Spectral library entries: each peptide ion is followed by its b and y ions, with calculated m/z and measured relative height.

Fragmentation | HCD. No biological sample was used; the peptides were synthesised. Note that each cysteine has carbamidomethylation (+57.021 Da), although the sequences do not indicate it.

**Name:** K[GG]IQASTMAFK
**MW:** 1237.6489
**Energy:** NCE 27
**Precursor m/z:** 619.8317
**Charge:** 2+
Peak m/z  height  ion
147.113  10  y1+
294.181  13  y2+
356.229  29  b2+
365.218  9  y3+
484.288  14  b3+
496.259  6  y4+
555.325  4  b4+
597.307  6  y5+
642.357  2  b5+
684.339  16  y6+
755.376  34  y7+
874.445  4  b7+
883.434  100  y8+
945.482  11  b8+
996.518  19  y9+
1092.551  7  b9+

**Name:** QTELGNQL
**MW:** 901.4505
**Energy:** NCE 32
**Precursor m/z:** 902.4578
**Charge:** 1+
Peak m/z  height  ion
230.114  84  b2+
260.160  44  y2+
359.156  100  b3+
374.203  18  y3+
431.225  19  y4+
472.240  28  b4+
529.262  17  b5+
544.309  33  y5+
643.305  29  b6+
673.352  7  y6+
771.363  14  b7+

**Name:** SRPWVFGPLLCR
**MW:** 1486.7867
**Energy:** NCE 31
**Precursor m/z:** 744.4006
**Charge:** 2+
Peak m/z  height  ion
175.119  28  y1+
244.140  60  b2+
335.150  5  y2+
415.719  2  b7++
448.234  3  y3+
464.245  5  b8++
520.787  4  b9++
527.273  3  b4+
574.308  2  y9++
577.329  2  b10++
622.834  19  y10++
626.341  8  b5+
658.370  8  y5+
700.885  2  y11++
715.392  23  y6+
773.409  6  b6+
830.431  9  b7+
862.460  34  y7+
961.529  19  y8+
1040.568  13  b9+
1147.608  5  y9+
1153.652  14  b10+
1244.661  100  y10+
1313.682  9  b11+

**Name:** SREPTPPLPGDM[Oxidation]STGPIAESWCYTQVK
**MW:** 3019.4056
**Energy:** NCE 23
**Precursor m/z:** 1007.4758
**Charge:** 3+
Peak m/z  height  ion
571.283  57  b5+
741.358  14  y12++
875.427  29  b17++
878.473  100  b8+
975.467  14  b19++
1071.493  14  y8+
1071.977  71  y19++
1200.535  14  y9+
1225.572  29  y22++
1271.573  29  y10+